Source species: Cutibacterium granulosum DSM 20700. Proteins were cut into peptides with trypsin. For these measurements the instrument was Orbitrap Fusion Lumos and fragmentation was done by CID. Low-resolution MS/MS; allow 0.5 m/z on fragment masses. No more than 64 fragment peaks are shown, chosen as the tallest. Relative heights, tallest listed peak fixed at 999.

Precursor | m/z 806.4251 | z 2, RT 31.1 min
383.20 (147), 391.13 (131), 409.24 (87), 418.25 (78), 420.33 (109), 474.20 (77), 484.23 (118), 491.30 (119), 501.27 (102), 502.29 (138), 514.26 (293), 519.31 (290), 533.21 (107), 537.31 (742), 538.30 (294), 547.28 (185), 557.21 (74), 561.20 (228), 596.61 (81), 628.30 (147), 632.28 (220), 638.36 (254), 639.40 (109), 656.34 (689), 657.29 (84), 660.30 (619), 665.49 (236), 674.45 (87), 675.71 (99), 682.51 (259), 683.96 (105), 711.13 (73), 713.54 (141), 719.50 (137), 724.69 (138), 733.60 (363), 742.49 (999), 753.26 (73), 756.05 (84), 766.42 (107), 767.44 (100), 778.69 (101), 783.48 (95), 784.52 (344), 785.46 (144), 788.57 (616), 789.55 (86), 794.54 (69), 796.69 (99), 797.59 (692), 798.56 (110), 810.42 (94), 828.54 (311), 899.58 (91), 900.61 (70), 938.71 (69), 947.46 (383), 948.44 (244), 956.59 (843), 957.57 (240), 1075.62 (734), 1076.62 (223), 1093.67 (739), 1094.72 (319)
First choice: TFGNVHGAYKPGHVK
Match confidence: confident, 99%
Monoisotopic mass: 1610.8318 Da
Share of listed intensity explained: 63%
Backbone bonds with an ion: 11 of 14
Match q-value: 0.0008
Precursor neutral mass: 1610.836 Da
Termini: one end was not made by the enzyme
Residues the ladder does not order: G3-N4, P11-G12, H13-V14
Fragment ions:
ion	m/z
y3	383.20
b4	420.33
b9++	474.20
a5	491.30
b5-H2O	501.27
b5-NH3	502.29
b5	519.31
y5	537.31
y5 isotope	538.30
a6	628.30
b6-H2O	638.36
b6	656.34
b6 isotope	657.29
y6	665.49
y13++	682.51
b7	713.54
b14++	733.60
y14++	756.05
b8-H2O	766.42
b8	784.52
b8 isotope	785.46
p-H2O++	797.59
y7	828.54
y8	899.58
y9-H2O	938.71
b9	947.46
b9 isotope	948.44
y9	956.59
y9 isotope	957.57
b10	1075.62
y10	1093.67
y10 isotope	1094.72